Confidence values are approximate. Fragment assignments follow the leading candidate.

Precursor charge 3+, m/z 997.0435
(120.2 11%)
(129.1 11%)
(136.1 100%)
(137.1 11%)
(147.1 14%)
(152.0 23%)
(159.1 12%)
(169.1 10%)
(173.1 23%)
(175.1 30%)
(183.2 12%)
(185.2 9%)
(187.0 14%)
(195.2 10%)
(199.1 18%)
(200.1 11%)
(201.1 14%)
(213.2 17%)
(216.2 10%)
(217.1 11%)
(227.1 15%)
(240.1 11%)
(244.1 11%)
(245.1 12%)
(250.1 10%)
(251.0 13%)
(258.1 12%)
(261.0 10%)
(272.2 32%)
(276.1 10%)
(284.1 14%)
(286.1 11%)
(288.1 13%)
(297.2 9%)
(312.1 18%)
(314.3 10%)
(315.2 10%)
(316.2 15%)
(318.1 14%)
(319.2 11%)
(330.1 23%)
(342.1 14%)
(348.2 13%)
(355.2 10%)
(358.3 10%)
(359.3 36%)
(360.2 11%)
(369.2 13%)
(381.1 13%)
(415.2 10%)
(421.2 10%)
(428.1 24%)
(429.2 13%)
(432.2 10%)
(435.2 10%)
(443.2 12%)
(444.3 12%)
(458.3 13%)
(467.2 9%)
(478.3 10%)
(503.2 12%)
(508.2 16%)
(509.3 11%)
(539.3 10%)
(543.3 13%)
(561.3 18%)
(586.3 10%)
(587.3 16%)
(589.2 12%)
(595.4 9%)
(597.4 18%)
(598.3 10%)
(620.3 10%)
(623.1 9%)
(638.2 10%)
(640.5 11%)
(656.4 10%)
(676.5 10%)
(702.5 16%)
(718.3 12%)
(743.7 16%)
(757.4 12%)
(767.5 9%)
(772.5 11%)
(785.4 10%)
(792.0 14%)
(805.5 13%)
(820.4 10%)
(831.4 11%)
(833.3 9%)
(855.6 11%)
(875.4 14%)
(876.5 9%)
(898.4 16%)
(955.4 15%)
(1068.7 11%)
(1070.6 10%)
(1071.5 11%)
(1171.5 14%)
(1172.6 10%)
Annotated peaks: none
ID: none found
Neutral mass: 2988.109 Da

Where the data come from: Sample from Mus musculus. Instrument of acquisition: Orbitrap Fusion Lumos. Fragments were measured at unit resolution, so match them within 0.5 m/z.